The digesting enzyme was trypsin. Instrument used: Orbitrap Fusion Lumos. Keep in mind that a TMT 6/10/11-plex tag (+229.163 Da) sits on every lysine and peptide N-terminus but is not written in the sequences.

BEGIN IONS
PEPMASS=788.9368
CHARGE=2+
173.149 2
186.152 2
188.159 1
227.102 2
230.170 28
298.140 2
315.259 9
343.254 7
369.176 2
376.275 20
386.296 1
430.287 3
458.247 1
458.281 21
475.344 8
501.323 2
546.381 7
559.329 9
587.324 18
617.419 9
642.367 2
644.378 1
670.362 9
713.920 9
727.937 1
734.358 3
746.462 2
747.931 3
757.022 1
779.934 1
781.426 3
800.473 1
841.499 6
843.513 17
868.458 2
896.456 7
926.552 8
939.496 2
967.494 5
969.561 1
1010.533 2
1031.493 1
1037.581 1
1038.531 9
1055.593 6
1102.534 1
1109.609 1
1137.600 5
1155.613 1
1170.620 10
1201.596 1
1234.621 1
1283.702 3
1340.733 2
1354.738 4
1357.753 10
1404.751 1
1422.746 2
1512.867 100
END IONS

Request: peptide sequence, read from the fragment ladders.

The precursor has m/z 788.9368 and charge 2+, which gives a neutral mass of 1575.859 Da.

y series, read from the C-terminus, starting from water plus a proton (19.018):
y1 376.275: +357.257 = K(+229.16)
y2 475.344: +99.069 = V
y3 546.381: +71.037 = A
y4 617.419: +71.038 = A
y5 746.462: +129.043 = E
y6 843.513: +97.051 = P
y 1234.621: +391.108 = a gap, not read here
From the final y ion to the whole peptide (MH+): 342.25 = L/I with the terminal +229.16

We read the b series from the N-terminus, starting from a proton (1.007):
b1 343.254: +342.247 = L/I with the terminal +229.16
b2 458.281: +115.027 = D
b3 587.324: +129.043 = E
b4 734.358: +147.034 = M(+15.99)
b 1031.493: +297.135 = a gap, not read here
b 1102.534: +71.041 = A
b 1201.596: +99.062 = V
Difference between MH+ less water and the last b ion: 357.26 = K(+229.16)

The peptide in the match is IDEM(ox)PEAAVK, at 1575.858 Da by calculation. The steps do not tell L from I, so the letters chosen there are not shown by the ladders.

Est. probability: 99%
Peak annotations: 230.170: tag ion | 298.140: int. PEA | 315.259: a1 | 343.254: b1 | 369.176: int. PEAA | 376.275: y1 | 430.287: a2 | 458.281: b2 | 475.344: y2 | 546.381: y3 | 559.329: a3 | 587.324: b3 | 617.419: y4 | 670.362: b4-64 | 734.358: b4 | 746.462: y5 | 779.934: precursor-18^2 | 843.513: y6 | 896.456: b6-64 | 926.552: y7-64 | 967.494: b7-64 | 1031.493: b7 | 1038.531: b8-64 | 1055.593: y8-64 | 1102.534: b8 | 1137.600: b9-64 | 1170.620: y9-64 | 1201.596: b9 | 1234.621: y9